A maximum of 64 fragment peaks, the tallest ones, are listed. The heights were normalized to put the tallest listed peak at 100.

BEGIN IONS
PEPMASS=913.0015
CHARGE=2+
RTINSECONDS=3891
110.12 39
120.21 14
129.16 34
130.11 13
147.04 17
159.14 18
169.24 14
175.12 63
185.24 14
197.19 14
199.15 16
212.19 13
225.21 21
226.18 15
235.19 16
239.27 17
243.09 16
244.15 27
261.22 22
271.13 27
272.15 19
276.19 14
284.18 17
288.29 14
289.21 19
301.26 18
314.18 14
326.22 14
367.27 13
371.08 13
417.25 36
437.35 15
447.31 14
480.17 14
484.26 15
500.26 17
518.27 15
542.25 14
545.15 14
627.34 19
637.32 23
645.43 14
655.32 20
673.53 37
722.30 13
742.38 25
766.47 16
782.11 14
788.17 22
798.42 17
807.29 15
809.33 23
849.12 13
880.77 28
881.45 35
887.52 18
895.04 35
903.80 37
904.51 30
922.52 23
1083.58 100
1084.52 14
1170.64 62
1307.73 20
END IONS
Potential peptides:
1) (ac)-VFQTHSPVVDSIAVKR [0.90]
PTMs: acetylation on the N-terminus
Calculated mass: 1823.9894 Da
Share of listed intensity explained: 45%
Bonds covered: 8 of 15
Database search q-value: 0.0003
Neutral mass: 1823.988 Da
Residues the ladder does not order: V1-F2, P7-V8, V9-D10, S11-K15
Ion assignments:
imm H: 110.12
imm F: 120.21
y1: 175.12
a2: 261.22
b2-H2O: 271.13
b2: 289.21
b3: 417.25
b4-H2O: 500.26
b4: 518.27
y10²⁺: 542.25
a5: 627.34
b5-H2O: 637.32
b5: 655.32
y6: 673.53
b6: 742.38
y8: 887.52
parent-H2O²⁺: 903.80
y10: 1083.58
y10+i: 1084.52
y11: 1170.64
y12: 1307.73

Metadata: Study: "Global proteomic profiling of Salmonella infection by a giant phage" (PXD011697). The specimen is from Salmonella phage SPN3US. Sample conditions: material: cells; medium: M9CA medium with glucose. Digestion was done with trypsin. Data were collected on Orbitrap Fusion Lumos. The fragment scans are low resolution (about ±0.5 m/z).